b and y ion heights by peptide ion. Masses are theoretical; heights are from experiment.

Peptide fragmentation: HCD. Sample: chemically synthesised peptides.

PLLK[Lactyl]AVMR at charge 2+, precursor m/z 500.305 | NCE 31
175.12 / 17 <y1>
211.14 / 65 <b2>
262.68 / 1 <b4 2+>
324.23 / 13 <b3>
338.69 / 2 <y5 2+>
347.73 / 1 <b6 2+>
395.24 / 6 <y6 2+>
405.23 / 9 <y3>
451.78 / 3 <y7 2+>
476.26 / 39 <y4>
524.34 / 6 <b4>
595.38 / 4 <b5>
676.38 / 57 <y5>
694.45 / 3 <b6>
789.47 / 100 <y6>
825.49 / 1 <b7>
902.55 / 43 <y7>

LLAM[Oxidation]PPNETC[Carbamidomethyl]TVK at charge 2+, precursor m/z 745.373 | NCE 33
147.11 / 44 <y1>
227.18 / 80 <b2>
298.21 / 100 <b3>
445.25 / 22 <b4>

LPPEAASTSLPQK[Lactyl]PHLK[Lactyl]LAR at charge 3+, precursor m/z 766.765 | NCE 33
175.12 / 32 <y1>
211.14 / 26 <b2>
246.16 / 7 <y2>
359.24 / 6 <y3>
405.25 / 4 <y6 2+>
453.78 / 20 <y7 2+>
553.84 / 6 <y8 2+>
559.36 / 16 <y4>
666.39 / 56 <y10 2+>
672.44 / 13 <y5>
722.94 / 5 <y11 2+>
745.40 / 10 <b14 2+>
809.50 / 9 <y6>
816.98 / 5 <y13 2+>
854.43 / 18 <b9>
860.49 / 5 <y14 2+>
896.01 / 5 <y15 2+>
906.55 / 100 <y7>
996.05 / 5 <y17 2+>
1044.58 / 20 <y18 2+>
1062.59 / 8 <b19 2+>
1106.67 / 11 <y8>
1234.73 / 6 <y9>
1331.78 / 95 <y10>
1444.86 / 5 <y11>
1531.90 / 10 <y12>
1719.98 / 5 <y14>

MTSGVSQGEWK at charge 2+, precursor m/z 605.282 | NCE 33
147.11 / 48 <y1>
233.10 / 26 <b2>
333.19 / 34 <y2>
377.15 / 5 <b4>
462.23 / 5 <y3>
489.24 / 5 <y9 2+>
519.26 / 41 <y4>
647.31 / 13 <y5>
734.35 / 96 <y6>
833.42 / 12 <y7>
890.44 / 39 <y8>
977.47 / 100 <y9>
1078.52 / 35 <y10>

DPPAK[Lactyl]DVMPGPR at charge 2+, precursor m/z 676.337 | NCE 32
175.12 / 69 <y1>
213.09 / 40 <b2>
310.14 / 26 <b3>
381.18 / 32 <b4>
398.20 / 7 <b7 2+>
426.25 / 52 <y4>
486.25 / 11 <y8 2+>
521.77 / 3 <y9 2+>
557.29 / 28 <y5>
570.30 / 62 <y10 2+>
581.29 / 20 <b5>
618.82 / 46 <y11 2+>
656.35 / 32 <y6>
696.32 / 30 <b6>
771.38 / 35 <y7>
795.39 / 3 <b7>
926.43 / 8 <b8>
971.50 / 53 <y8>
1042.54 / 23 <y9>
1080.50 / 31 <b10>
1139.59 / 100 <y10>
1177.56 / 1 <b11>

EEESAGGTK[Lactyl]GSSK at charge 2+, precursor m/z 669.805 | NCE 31
147.11 / 5 <y1>
234.14 / 1 <y2>
259.09 / 6 <b2>
378.20 / 3 <y4>
578.31 / 3 <y5>
605.28 / 100 <y12 2+>
679.36 / 1 <y6>
736.38 / 8 <y7>
793.41 / 23 <y8>
864.44 / 8 <y9>
951.47 / 8 <y10>
1080.52 / 10 <y11>

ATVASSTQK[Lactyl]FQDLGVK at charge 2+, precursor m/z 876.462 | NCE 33
147.11 / 61 <y1>
173.09 / 59 <b2>
246.18 / 16 <y2>
272.16 / 87 <b3>
303.20 / 78 <y3>
343.20 / 46 <b4>
416.29 / 82 <y4>
430.23 / 25 <b5>
517.26 / 13 <b6>
531.31 / 61 <y5>
659.37 / 50 <y6>
705.37 / 9 <y12 2+>
806.44 / 100 <y7>
1006.56 / 61 <y8>
1134.62 / 19 <y9>
1235.66 / 31 <y10>
1322.70 / 27 <y11>
1409.73 / 26 <y12>
1480.76 / 10 <y13>

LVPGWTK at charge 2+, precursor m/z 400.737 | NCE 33
147.11 / 20 <y1>
213.16 / 23 <b2>
248.16 / 40 <y2>
294.66 / 68 <y5 2+>
344.19 / 3 <y6 2+>
434.24 / 23 <y3>
491.26 / 61 <y4>
588.31 / 100 <y5>

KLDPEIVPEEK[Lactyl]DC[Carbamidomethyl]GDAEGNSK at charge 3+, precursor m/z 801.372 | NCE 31
147.11 / 32 <y1>
234.14 / 21 <y2>
242.19 / 2 <b2>
348.19 / 11 <y3>
357.21 / 32 <b3>
398.23 / 1 <b7 2+>
405.21 / 39 <y4>
446.76 / 3 <b8 2+>
454.27 / 1 <b4>
526.70 / 5 <y10 2+>
534.25 / 19 <y5>
583.31 / 12 <b5>
605.29 / 20 <y6>
675.86 / 2 <b11 2+>
696.39 / 60 <b6>
720.32 / 10 <y7>
733.37 / 1 <b12 2+>
777.34 / 38 <y8>
795.46 / 100 <b7>
853.86 / 1 <y15 2+>
892.51 / 2 <b8>
1021.56 / 16 <b9>
1150.60 / 20 <b10>
1350.72 / 1 <b11>
1465.74 / 2 <b12>

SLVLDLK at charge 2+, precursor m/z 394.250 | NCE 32
147.11 / 17 <y1>
201.12 / 79 <b2>
260.20 / 43 <y2>
300.19 / 6 <b3>
350.73 / 1 <y6 2+>
375.22 / 14 <y3>
413.28 / 3 <b4>
488.31 / 38 <y4>
587.38 / 100 <y5>
700.46 / 4 <y6>

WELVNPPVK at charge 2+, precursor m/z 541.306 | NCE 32
147.11 / 27 <y1>
246.18 / 1 <y2>
277.67 / 1 <y5 2+>
316.13 / 42 <b2>
327.20 / 8 <y6 2+>
343.23 / 9 <y3>
383.74 / 2 <y7 2+>
429.21 / 15 <b3>
440.29 / 100 <y4>
528.28 / 1 <b4>
554.33 / 27 <y5>
642.32 / 5 <b5>
653.40 / 35 <y6>
739.38 / 3 <b6>
766.48 / 95 <y7>
836.43 / 1 <b7>
895.52 / 63 <y8>
935.50 / 1 <b8>

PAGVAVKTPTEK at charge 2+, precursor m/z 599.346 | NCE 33
147.11 / 16 <y1>
169.10 / 100 <b2>
226.12 / 5 <b3>
312.20 / 3 <b7 2+>
325.19 / 36 <b4>
396.22 / 14 <b5>
495.29 / 2 <b6>
802.47 / 22 <y7>
873.50 / 16 <y8>
1029.59 / 55 <y10>
1100.63 / 30 <y11>